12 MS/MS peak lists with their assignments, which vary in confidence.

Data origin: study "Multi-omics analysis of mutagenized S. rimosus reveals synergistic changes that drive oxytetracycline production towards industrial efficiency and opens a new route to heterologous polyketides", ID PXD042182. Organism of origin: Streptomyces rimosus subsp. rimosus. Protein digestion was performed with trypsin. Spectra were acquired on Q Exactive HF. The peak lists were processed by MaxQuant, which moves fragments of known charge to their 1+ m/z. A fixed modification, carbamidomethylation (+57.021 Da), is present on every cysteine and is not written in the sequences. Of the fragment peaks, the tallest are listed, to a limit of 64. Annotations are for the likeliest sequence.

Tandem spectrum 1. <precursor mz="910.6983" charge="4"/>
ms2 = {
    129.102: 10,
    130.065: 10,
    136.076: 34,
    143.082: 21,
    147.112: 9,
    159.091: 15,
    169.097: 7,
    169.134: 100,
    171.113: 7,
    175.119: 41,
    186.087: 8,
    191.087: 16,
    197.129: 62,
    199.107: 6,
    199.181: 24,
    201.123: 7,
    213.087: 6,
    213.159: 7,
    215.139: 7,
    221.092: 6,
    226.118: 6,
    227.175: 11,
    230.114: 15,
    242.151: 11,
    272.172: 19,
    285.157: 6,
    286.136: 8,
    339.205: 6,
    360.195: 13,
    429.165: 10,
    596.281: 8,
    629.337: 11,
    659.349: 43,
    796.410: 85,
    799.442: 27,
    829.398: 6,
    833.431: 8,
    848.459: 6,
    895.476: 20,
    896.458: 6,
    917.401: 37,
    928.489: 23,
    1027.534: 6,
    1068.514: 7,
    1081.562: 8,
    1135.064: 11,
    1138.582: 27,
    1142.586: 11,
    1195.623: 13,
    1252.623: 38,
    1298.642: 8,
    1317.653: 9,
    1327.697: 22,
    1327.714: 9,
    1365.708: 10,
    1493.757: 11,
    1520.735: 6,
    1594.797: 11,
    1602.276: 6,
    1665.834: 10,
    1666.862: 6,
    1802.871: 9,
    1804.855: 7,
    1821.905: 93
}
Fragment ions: 136.076 imm. Y, 143.082 b2, 159.091 imm. W, 175.119 y1, 242.151 b3, 285.157 internal-LNG, 339.205 b4, 360.195 internal-PVY, 659.349 y6, 796.410 y7, 833.431 y15++, 895.476 y8, 1081.562 y9, 1135.064 y20++, 1138.582 y10, 1252.623 y11, 1317.653 y23++, 1365.708 y12, 1493.757 y13, 1594.797 y14, 1665.834 y15
Leading candidate: AAVPVYGSGGFTTYHDTHLATQLNGWVHGQGIER
Reliability: 90%
Not ruled out: n/a
Formula: C163H239N47O49 | Calculated monoisotopic mass: 3638.7655 Da | Cleavages seen: 16 of 33 | Species: Streptomyces rimosus | Neutral mass: 3638.764 Da

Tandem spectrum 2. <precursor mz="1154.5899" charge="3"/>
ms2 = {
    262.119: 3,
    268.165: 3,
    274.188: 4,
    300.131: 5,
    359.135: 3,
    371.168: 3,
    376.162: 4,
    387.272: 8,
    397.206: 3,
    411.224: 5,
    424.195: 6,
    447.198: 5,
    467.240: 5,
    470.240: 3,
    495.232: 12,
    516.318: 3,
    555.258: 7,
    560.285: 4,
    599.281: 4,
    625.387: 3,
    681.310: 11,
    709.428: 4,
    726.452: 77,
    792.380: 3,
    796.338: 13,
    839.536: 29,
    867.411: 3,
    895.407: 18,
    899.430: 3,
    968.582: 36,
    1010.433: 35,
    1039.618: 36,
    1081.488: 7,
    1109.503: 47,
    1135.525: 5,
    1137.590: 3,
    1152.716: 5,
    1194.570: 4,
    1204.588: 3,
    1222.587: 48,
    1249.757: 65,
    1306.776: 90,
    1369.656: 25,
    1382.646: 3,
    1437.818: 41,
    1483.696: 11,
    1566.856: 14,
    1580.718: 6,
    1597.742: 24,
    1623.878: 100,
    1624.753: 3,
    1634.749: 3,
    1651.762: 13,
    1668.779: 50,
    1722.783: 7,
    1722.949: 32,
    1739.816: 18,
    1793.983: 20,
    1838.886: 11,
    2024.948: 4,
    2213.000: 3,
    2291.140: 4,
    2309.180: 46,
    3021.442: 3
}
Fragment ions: 262.119 internal-FN, 268.165 internal-GPL, 274.188 y2, 300.131 internal-NNA, 371.168 internal-NNAA, 376.162 internal-FNN, 387.272 y3, 411.224 internal-PLAE, 424.195 b4, 447.198 internal-FNNA, 467.240 a5, 495.232 b5, 516.318 y4, 555.258 b10++, 625.387 y11++, 681.310 b6, 709.428 y6-NH3, 726.452 y6, 796.338 b7, 839.536 y7, 867.411 a8, 895.407 b8, 968.582 y8, 1010.433 b9, 1039.618 y9, 1109.503 b10, 1204.588 b11-H2O, 1222.587 b11, 1249.757 y11, 1306.776 y12, 1369.656 b12, 1437.818 y13, 1483.696 b13, 1566.856 y14, 1580.718 b14-NH3, 1597.742 b14, 1623.878 y15, 1651.762 b15-NH3, 1668.779 b15, 1722.783 b16-NH3, 1722.949 y16, 1739.816 b16, 1793.983 y17, 1838.886 b17, 2024.948 b19, 2213.000 b21
Leading candidate: SQAHAWDVDVLFNNAAVGEMGPLAEIPLELVR
Reliability: 99%
Not ruled out: n/a
Formula: C155H241N41O47S | Calculated monoisotopic mass: 3460.7449 Da | Cleavages seen: 25 of 31 | Species: Streptomyces rimosus | Neutral mass: 3460.748 Da

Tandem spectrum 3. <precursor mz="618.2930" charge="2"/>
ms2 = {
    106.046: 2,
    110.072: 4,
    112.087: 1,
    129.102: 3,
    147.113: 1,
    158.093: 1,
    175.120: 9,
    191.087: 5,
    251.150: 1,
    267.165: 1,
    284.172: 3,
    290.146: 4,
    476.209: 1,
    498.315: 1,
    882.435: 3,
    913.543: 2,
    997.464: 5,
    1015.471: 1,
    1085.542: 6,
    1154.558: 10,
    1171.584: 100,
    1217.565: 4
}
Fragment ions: 112.087 imm. R-NH3, 158.093 y1-NH3, 175.120 y1, 290.146 y2, 997.464 b9-CH4SO
Leading candidate: RGQIQSM[Oxidation]EDR
Reliability: 60%
Not ruled out: anything else (prob. 40%)
Neutral mass: 1234.571 Da

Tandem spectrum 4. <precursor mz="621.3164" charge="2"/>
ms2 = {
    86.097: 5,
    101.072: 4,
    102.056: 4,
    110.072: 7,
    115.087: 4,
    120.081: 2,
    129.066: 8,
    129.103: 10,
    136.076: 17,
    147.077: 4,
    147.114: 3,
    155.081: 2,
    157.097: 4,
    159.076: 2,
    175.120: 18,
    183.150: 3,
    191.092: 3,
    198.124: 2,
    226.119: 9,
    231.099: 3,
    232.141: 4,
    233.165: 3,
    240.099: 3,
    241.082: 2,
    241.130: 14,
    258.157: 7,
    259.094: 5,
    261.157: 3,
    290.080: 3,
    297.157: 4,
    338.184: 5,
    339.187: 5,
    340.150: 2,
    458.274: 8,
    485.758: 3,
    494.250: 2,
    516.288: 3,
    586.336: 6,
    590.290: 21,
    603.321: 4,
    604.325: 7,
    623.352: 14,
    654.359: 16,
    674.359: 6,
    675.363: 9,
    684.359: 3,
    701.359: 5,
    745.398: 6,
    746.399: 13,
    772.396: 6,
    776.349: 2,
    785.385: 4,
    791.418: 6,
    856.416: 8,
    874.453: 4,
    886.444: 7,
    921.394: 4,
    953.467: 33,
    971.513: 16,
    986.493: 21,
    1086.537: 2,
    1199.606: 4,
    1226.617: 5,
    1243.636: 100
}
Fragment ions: 101.072 imm. Q, 129.103 a2, 157.097 b2, 175.120 y1, 485.758 y10++, 516.288 y5, 603.321 y6, 674.359 y7, 745.398 y8
Leading candidate: GVDPQAASAAAQR
Reliability: 99%
Not ruled out: n/a
Formula: C50H84N18O19 | Calculated monoisotopic mass: 1240.6160 Da | Cleavages seen: 7 of 12 | Species: Streptomyces rimosus | Neutral mass: 1240.618 Da

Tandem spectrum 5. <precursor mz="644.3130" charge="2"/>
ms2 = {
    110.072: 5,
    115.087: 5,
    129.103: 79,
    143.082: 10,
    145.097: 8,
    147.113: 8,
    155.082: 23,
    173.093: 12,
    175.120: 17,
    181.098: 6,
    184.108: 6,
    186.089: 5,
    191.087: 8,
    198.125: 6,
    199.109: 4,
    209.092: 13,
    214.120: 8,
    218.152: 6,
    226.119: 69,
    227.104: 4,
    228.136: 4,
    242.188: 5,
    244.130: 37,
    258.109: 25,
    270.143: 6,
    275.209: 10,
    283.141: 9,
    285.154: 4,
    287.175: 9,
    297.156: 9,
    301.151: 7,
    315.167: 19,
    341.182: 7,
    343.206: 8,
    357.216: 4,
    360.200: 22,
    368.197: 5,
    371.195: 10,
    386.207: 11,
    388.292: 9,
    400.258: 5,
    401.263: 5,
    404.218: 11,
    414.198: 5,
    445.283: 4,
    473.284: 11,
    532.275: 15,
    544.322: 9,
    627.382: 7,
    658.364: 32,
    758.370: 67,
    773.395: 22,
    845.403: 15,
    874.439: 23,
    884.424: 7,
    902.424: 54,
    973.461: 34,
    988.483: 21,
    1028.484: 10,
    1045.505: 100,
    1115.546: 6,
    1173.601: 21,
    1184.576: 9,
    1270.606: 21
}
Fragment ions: 115.087 internal-AA-CO, 129.103 y1-H2O, 143.082 internal-AA, 145.097 a2, 147.113 y1, 155.082 b2-H2O, 173.093 b2, 186.089 internal-GAG, 199.109 internal-PE-CO, 209.092 internal-PE-H2O, 214.120 internal-AAA, 218.152 y2, 226.119 b3-H2O, 227.104 internal-PE, 244.130 b3, 258.109 internal-EGA, 297.156 b4-H2O, 315.167 b4, 368.197 b5-H2O, 386.207 b5, 404.218 y4, 414.198 y9-H2O++, 532.275 y6, 758.370 y8, 845.403 y9, 902.424 y10, 973.461 y11, 1115.546 y13
Leading candidate: ATAAAGSPEGAGEAK
Reliability: 99%
Not ruled out: n/a
Formula: C52H86N16O22 | Calculated monoisotopic mass: 1286.6103 Da | Cleavages seen: 10 of 14 | Species: Streptomyces rimosus | Neutral mass: 1286.611 Da

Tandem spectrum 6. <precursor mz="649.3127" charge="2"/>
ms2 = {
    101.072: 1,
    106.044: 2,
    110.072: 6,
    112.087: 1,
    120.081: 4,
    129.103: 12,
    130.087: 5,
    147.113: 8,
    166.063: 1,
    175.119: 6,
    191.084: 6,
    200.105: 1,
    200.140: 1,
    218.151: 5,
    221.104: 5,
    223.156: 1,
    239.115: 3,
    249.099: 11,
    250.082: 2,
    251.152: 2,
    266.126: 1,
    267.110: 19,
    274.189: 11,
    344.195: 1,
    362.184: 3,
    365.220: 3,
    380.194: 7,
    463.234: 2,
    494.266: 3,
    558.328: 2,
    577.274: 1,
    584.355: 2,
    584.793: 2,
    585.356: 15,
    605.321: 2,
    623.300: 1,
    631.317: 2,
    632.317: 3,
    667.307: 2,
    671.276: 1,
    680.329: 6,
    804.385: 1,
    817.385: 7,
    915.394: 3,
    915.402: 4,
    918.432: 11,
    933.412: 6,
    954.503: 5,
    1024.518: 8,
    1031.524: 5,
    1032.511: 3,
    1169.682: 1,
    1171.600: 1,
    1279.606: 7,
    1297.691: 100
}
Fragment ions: 110.072 imm. H, 120.081 imm. F, 129.103 y1-H2O, 130.087 y1-NH3, 147.113 y1, 200.140 y2-H2O, 218.151 y2, 239.115 a2, 249.099 b2-H2O, 267.110 b2, 362.184 b3-H2O, 365.220 y3, 380.194 b3, 463.234 b4-H2O, 494.266 y4, 584.793 y10++, 623.300 y5, 680.329 y6, 817.385 y7, 915.394 b8-H2O, 918.432 y8, 933.412 b8, 1031.524 y9
Leading candidate: EHLTHGEEFAK
Reliability: 99%
Not ruled out: n/a
Formula: C57H84N16O19 | Calculated monoisotopic mass: 1296.6099 Da | Cleavages seen: 10 of 10 | Species: Streptomyces rimosus | Neutral mass: 1296.611 Da

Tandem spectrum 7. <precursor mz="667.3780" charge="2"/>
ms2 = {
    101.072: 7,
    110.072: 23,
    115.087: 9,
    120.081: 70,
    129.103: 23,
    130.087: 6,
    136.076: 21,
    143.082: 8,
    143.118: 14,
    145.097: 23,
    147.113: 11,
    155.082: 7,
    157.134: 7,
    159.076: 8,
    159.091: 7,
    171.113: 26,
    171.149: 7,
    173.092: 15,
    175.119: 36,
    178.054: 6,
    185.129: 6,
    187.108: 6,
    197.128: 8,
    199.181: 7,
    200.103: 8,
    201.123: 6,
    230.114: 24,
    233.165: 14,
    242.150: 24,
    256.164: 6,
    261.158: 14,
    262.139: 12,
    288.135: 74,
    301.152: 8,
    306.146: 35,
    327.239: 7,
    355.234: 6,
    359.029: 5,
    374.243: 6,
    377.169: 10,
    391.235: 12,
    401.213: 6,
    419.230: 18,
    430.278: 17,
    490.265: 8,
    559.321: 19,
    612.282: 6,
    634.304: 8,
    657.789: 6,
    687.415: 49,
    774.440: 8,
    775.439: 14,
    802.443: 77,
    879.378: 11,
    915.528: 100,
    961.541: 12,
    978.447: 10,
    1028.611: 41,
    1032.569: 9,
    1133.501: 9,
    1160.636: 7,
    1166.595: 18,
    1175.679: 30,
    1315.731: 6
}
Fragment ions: 120.081 imm. F, 159.076 b2, 175.119 y1, 233.165 internal-FI-CO, 256.164 internal-GVV, 261.158 internal-FI, 288.135 b3-H2O, 306.146 b3, 374.243 internal-FII, 391.235 a4, 419.230 b4, 430.278 y4, 559.321 y5, 687.415 y6, 775.439 b7, 802.443 y7, 915.528 y8, 1028.611 y9, 1175.679 y10
Leading candidate: GTFIIDKEGVVR
Reliability: 99%
Not ruled out: n/a
Formula: C60H100N16O18 | Calculated monoisotopic mass: 1332.7402 Da | Cleavages seen: 8 of 11 | Species: Streptomyces rimosus | Neutral mass: 1332.741 Da

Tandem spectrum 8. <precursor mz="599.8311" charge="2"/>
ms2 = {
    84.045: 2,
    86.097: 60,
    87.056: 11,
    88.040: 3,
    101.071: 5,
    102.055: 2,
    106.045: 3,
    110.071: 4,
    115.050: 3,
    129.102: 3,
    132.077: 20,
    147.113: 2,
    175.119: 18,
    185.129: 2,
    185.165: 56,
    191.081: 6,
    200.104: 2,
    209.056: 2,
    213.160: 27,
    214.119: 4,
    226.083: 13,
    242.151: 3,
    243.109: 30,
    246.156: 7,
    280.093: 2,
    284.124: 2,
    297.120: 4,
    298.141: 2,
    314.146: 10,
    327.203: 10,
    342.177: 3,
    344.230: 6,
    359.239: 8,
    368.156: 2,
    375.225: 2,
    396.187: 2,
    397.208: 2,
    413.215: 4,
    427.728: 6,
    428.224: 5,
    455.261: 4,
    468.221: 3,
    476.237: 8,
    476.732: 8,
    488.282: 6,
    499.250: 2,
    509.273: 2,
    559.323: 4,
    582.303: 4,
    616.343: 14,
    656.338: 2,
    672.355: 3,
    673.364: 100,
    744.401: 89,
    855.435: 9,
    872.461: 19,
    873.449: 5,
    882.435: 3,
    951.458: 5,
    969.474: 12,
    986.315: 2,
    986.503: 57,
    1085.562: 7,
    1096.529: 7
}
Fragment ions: 84.045 imm. E-H2O, 86.097 imm. L/I, 87.056 imm. N, 101.071 imm. Q, 102.055 imm. E, 115.050 internal-GG, 175.119 y1, 185.129 internal-IA, 185.165 a2, 200.104 internal-QA, 213.160 b2, 214.119 internal-VN, 243.109 internal-NQ, 246.156 y2, 314.146 internal-NQA, 327.203 b3, 342.177 internal-VNQ, 359.239 y3, 413.215 internal-VNQA, 427.728 y9-H2O++, 428.224 y9-NH3++, 455.261 b4, 488.282 y4, 509.273 b5-NH3, 559.323 y5, 616.343 y6, 656.338 y7-NH3, 673.364 y7, 744.401 y8, 855.435 y9-NH3, 872.461 y9, 969.474 y10-NH3, 986.503 y10, 1085.562 y11
Leading candidate: IVNQAGGAEIAR
Reliability: 99%
Not ruled out: n/a
Formula: C50H87N17O17 | Calculated monoisotopic mass: 1197.6466 Da | Cleavages seen: 11 of 11 | Species: Streptomyces rimosus | Neutral mass: 1197.648 Da

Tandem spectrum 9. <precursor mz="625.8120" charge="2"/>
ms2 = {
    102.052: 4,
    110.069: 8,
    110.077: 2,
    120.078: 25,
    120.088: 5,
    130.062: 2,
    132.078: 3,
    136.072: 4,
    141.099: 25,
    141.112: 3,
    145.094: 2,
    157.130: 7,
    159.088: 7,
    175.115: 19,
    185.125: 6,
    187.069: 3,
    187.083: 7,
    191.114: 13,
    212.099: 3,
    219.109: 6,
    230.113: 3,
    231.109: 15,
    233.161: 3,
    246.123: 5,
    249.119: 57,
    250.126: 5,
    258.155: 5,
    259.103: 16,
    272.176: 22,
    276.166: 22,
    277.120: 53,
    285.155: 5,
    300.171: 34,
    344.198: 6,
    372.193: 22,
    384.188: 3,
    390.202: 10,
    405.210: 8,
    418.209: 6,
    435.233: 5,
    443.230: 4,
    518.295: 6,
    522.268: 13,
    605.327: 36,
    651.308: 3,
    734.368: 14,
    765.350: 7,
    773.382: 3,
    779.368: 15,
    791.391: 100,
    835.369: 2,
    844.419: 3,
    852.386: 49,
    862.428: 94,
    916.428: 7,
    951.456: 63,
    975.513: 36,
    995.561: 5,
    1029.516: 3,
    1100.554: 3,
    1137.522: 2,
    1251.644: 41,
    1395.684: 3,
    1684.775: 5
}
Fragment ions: 272.176 a2, 300.171 b2, 418.209 y3-NH3, 435.233 y3, 522.268 y4, 651.308 y5, 765.350 y6, 835.369 y7-NH3, 852.386 y7, 951.456 y8, 1137.522 y9
Leading candidate: LWVSNESPYR
Reliability: 99%
Not ruled out: n/a
Formula: C57H83N15O17 | Calculated monoisotopic mass: 1249.6091 Da | Cleavages seen: 7 of 9 | Species: Streptomyces rimosus | Neutral mass: 1249.609 Da

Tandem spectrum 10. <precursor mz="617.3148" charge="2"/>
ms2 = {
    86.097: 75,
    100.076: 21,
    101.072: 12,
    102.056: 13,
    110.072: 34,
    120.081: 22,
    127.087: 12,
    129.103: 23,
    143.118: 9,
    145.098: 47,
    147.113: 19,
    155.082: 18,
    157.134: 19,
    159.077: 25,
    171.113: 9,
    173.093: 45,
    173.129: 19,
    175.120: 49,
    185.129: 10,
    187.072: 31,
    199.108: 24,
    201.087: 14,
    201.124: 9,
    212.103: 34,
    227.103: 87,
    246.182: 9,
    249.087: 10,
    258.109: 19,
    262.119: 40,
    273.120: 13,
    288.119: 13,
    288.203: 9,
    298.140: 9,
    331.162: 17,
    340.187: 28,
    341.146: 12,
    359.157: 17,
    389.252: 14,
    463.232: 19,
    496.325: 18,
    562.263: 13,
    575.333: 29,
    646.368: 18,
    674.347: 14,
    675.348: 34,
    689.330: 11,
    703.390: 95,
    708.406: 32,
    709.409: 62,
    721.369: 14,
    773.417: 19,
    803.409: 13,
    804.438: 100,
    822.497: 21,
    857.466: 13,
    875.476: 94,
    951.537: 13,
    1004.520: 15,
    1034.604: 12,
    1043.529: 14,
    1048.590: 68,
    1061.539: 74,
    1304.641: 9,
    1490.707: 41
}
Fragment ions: 86.097 imm. L/I, 102.056 imm. E, 145.098 a2, 155.082 b2-H2O, 159.077 internal-TG, 173.093 b2, 175.120 y1, 187.072 internal-GE, 201.087 internal-EA, 212.103 b3-H2O, 258.109 internal-GEA, 288.119 internal-TGE, 288.203 y2, 331.162 a4, 341.146 b4-H2O, 359.157 b4, 389.252 y3, 575.333 y4, 646.368 y5, 703.390 y6, 804.438 y7, 857.466 y8-H2O, 875.476 y8, 1004.520 y9, 1043.529 y10-H2O, 1061.539 y10
Leading candidate: ATGEATGAWTIR
Reliability: 99%
Not ruled out: n/a
Formula: C53H84N16O18 | Calculated monoisotopic mass: 1232.6149 Da | Cleavages seen: 10 of 11 | Species: Streptomyces rimosus | Neutral mass: 1232.615 Da

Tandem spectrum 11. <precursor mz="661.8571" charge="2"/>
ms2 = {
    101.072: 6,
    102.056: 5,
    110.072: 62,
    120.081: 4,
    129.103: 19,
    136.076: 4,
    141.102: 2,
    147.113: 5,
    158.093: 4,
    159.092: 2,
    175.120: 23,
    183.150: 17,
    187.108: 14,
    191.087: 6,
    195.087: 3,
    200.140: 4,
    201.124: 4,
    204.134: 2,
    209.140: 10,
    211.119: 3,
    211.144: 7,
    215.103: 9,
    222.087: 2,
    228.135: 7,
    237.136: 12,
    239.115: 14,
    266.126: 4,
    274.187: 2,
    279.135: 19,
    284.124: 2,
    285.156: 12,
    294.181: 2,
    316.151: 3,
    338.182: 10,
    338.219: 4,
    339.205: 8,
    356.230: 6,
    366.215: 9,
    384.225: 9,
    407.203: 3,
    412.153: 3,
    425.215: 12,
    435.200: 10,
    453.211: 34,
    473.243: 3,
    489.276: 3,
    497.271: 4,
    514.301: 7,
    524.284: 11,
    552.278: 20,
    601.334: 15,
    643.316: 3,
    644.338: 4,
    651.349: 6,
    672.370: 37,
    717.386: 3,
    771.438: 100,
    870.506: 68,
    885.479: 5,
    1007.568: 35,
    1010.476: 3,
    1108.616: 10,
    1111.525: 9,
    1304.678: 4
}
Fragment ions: 102.056 imm. E, 110.072 imm. H, 158.093 y1-NH3, 175.120 y1, 183.150 internal-PL-CO, 187.108 a2, 201.124 internal-VT, 209.140 internal-HV-CO, 211.119 internal-TH-CO, 211.144 internal-PL, 215.103 b2, 237.136 internal-HV, 239.115 internal-TH, 316.151 b3, 338.182 internal-VTH, 425.215 a4, 435.200 b4-H2O, 453.211 b4, 497.271 y4-NH3, 514.301 y4, 524.284 a5, 552.278 b5, 601.334 y5, 651.349 b6, 672.370 y6, 771.438 y7, 870.506 y8, 1007.568 y9, 1108.616 y10
Leading candidate: DVTHVVASPLER
Reliability: 99%
Not ruled out: n/a
Formula: C57H95N17O19 | Calculated monoisotopic mass: 1321.6990 Da | Cleavages seen: 8 of 11 | Species: Streptomyces rimosus | Neutral mass: 1321.700 Da

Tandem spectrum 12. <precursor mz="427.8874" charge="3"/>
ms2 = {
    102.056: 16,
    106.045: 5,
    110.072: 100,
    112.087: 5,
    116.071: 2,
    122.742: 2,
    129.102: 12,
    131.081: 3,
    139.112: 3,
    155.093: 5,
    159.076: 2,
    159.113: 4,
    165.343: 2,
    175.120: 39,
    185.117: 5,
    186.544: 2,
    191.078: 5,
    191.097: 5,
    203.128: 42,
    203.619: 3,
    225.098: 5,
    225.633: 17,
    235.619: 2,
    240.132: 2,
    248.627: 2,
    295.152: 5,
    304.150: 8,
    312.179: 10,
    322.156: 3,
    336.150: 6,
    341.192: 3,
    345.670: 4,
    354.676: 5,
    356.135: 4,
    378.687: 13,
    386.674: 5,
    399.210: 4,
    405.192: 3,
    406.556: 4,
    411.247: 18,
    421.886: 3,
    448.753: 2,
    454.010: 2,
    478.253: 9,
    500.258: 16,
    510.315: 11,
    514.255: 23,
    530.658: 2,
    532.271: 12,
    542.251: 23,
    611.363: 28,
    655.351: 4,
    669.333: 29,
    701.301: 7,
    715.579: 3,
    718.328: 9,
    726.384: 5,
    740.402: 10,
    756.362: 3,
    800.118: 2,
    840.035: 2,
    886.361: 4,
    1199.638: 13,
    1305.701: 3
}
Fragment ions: 102.056 imm. E, 110.072 imm. H, 112.087 imm. R-NH3, 175.120 y1, 295.152 y2-NH3, 312.179 y2, 336.150 b5++, 341.192 b3-CH4SO, 386.674 b6++, 405.192 b3, 406.556 precursor-CH4SO+++, 411.247 y3, 421.886 precursor-H2O+++, 478.253 b4-CH4SO, 510.315 y4, 514.255 a4, 542.251 b4, 611.363 y5, 740.402 y6
Leading candidate: RM[Oxidation]THETVVHR
Reliability: 99%
Not ruled out: n/a
Formula: C52H88N20O16S | Calculated monoisotopic mass: 1280.6408 Da | Cleavages seen: 7 of 9 | Species: Streptomyces rimosus | Neutral mass: 1280.640 Da